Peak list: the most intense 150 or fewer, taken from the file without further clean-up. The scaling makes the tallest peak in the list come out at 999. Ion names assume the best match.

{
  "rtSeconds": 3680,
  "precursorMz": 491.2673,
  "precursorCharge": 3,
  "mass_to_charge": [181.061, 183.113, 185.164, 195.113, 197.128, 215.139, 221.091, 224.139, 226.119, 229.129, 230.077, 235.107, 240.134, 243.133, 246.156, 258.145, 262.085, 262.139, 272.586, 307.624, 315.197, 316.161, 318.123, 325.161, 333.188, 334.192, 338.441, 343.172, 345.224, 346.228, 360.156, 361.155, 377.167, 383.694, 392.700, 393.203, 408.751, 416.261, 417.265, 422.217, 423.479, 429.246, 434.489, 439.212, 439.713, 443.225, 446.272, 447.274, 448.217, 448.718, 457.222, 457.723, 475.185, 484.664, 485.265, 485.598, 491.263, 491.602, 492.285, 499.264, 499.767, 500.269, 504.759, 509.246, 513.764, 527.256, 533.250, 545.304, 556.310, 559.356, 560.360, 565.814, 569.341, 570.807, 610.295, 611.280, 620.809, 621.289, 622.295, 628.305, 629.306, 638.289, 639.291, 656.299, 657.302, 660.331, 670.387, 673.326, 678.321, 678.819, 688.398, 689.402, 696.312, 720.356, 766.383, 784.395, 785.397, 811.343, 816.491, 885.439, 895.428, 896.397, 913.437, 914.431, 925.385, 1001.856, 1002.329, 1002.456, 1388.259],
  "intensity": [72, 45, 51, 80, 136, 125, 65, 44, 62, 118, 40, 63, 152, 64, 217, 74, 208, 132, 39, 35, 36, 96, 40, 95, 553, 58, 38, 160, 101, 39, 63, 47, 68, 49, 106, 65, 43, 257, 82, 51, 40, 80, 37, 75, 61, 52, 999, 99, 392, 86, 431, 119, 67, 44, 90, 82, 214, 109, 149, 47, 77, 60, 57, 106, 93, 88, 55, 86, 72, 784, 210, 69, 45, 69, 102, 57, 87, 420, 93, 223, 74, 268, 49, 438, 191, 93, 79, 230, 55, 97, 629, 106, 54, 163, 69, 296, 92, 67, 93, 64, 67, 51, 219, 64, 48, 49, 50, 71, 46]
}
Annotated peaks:
215.14: int EI-CO
229.13: y2-NH3
240.13: int EK-H2O
243.13: int EI
246.16: y2
258.15: int EK
316.16: y3-NH3
325.16: b3-H2O
333.19: y3
334.19: y3 M+1
343.17: b3
383.69: b7-H2O 2+
392.70: b7 2+
393.20: b7 2+ M+1
408.75: y7 2+
422.22: b4-H2O
429.25: y4-NH3
446.27: y4
447.27: y4 M+1
448.22: b8-H2O 2+
448.72: b8-H2O 2+ M+1
457.22: b8 2+
457.72: b8 2+ M+1
485.27: precursor-H2O 3+
485.60: precursor-H2O 3+ M+1
491.26: precursor 3+
491.60: precursor 3+ M+1
499.26: a5
500.27: int EKEI
504.76: b9-H2O 2+
509.25: b5-H2O
513.76: b9 2+
527.26: b5
556.31: y10-H2O 2+
559.36: y5
560.36: y5 M+1
628.31: a6
629.31: a6 M+1
638.29: b6-H2O
639.29: b6-H2O M+1
656.30: b6
657.30: b6 M+1
670.39: y6-H2O
688.40: y6
689.40: y6 M+1
766.38: b7-H2O
784.40: b7
785.40: b7 M+1
816.49: y7
885.44: a8
895.43: b8-H2O
913.44: b8
Peptide matches:
#1 EGRPSEKEILSAR | near certain, 99%
PTMs: none; Monoisotopic mass: 1470.7791 Da; Explained intensity: 66%; Cleavages seen: 8 of 12; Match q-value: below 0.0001; Taxon: Chlorobaculum tepidum

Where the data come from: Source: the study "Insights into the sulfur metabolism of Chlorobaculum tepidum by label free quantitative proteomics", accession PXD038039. The sample was taken from Chlorobaculum tepidum TLS. Experimental condition: material: whole cell lysate; time: 40 hours post incubation. Peptides were generated by digestion with trypsin. Fragmentation = HCD.